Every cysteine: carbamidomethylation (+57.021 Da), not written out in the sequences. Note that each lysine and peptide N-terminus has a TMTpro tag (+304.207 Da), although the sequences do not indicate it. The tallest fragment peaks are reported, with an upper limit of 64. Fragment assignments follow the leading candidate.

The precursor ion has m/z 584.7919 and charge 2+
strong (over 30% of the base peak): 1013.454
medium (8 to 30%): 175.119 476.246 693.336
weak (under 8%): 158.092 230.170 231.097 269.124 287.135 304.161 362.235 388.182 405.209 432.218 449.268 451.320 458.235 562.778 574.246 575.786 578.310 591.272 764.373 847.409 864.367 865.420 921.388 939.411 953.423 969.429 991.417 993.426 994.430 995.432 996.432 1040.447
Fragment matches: y1-NH3+ = 158.092; y1+ = 175.119; y2-NH3+ = 287.135; y2+ = 304.161; b1+ = 362.235; y3-NH3+ = 388.182; y3+ = 405.209; b2+ = 449.268; y4-H2O+ = 458.235; y4+ = 476.246; y5-NH3+ = 574.246; precursor-H2O++ = 575.786; b3+ = 578.310; y5+ = 591.272; b4+ = 693.336; b5+ = 764.373; b6-H2O+ = 847.409; b6+ = 865.420
Plausible peptides:
* GSEDATER (very strong, 99%)
Error: +0.0 ppm
Bond coverage: 7 of 7
Protein: Biorientation of chromosomes in cell division protein 1-like 1 (Bod1l, E9Q6J5)
Residues: 250-257
Taxon: Mus musculus
Residues whose order the peaks leave open: none

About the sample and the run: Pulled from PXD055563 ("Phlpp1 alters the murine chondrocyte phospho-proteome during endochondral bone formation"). The sample comes from Mus musculus. Conditions of this sample: material: chondrocytes; extract: total protein (unenriched); fraction: 03. The protease used was trypsin. Acquisition was done on Orbitrap Fusion Lumos.